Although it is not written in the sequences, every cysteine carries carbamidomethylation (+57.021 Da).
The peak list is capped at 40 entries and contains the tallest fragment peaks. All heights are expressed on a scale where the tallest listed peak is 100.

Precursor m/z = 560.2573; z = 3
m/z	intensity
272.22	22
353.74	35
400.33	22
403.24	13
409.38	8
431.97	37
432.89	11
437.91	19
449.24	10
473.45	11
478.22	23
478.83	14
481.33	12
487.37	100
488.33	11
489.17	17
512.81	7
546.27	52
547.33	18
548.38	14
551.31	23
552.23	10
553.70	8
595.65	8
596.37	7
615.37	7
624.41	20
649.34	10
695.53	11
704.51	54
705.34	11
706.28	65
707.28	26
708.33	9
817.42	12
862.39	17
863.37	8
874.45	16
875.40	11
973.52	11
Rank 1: RQCTATVGVCGGCPR [99%]
Formula: C64H111N25O22S3
Calculated mass: 1677.7498 Da
Mass error: +0.2 ppm
Share of listed intensity explained: 74%
Cleavages seen: 7 of 14
Fragment assignments: 272.22 y2, 353.74 y6 2+, 400.33 b7-H2O 2+, 403.24 y7 2+, 409.38 b7 2+, 431.97 y8 2+, 437.91 b8 2+, 481.33 y9 2+, 487.37 b9 2+, 489.17 y4, 546.27 y5 or b4, 615.37 b12-H2O 2+, 624.41 b12 2+, 695.53 b13-H2O 2+, 704.51 b13 2+, 706.28 y6, 707.28 y6 isotope, 817.42 b7, 862.39 y8, 863.37 y8 isotope, 874.45 b8, 875.40 b8 isotope, 973.52 b9

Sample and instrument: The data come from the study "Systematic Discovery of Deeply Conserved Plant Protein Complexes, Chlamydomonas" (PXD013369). The sample comes from Chlamydomonas reinhardtii. Conditions of this sample: run type: fraction series; strain: UTEX 2337 (cell wall-less); material: whole cells; extract: nuclear extract (CelLytic PN kit); method: size exclusion fractionation (BioSep-SEC-s4000), Orbitrap Fusion; fraction: 27. Digestion of the proteins employed trypsin. MS2 resolution: low (0.5 m/z tolerance).